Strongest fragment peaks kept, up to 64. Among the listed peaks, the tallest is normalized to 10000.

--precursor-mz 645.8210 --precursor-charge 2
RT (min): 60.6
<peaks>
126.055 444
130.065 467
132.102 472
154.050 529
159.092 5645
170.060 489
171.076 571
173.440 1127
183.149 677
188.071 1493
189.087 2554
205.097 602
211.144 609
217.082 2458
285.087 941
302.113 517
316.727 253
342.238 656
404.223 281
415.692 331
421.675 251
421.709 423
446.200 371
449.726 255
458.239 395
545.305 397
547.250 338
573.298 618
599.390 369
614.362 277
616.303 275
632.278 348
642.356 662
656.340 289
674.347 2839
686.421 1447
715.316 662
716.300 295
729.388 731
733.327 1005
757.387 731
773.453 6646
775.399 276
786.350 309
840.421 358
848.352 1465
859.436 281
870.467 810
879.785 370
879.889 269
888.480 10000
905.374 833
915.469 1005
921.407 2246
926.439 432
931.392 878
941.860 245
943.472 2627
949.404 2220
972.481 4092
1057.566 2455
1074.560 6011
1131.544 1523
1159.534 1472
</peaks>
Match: SEWDSSRTPII
Assignment confidence: 99%
Other possibilities: -
Elemental formula: C56H87N15O20
Calculated monoisotopic mass: 1289.6252 Da
Mass error: +1.8 ppm
Intensity explained: 61%
Bond coverage: 8 of 10
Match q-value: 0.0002
Organism: Homo sapiens
Order not fixed by the main ion series: S1-E2, P9-I10
What each peak is: 132.102 [y1], 342.238 [y3], 599.390 [y5], 686.421 [y6], 773.453 [y7], 888.480 [y8], 1074.560 [y9], 217.082 [b2], 848.352 [b7], 949.404 [b8], 1159.534 [b10], 870.467 [y8-H2O], 931.392 [b8-H2O], 189.087 [a2], 921.407 [a8], 1131.544 [a10], 183.149 [internal PI-CO], 211.144 [internal PI], 302.113 [internal WD], 446.200 [internal DSSR], 159.092 [Imm-W]

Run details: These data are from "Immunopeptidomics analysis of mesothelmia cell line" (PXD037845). Sample source (organism): Homo sapiens. Note that the peptides were measured with no protease digestion. Instrument of acquisition: Orbitrap Fusion.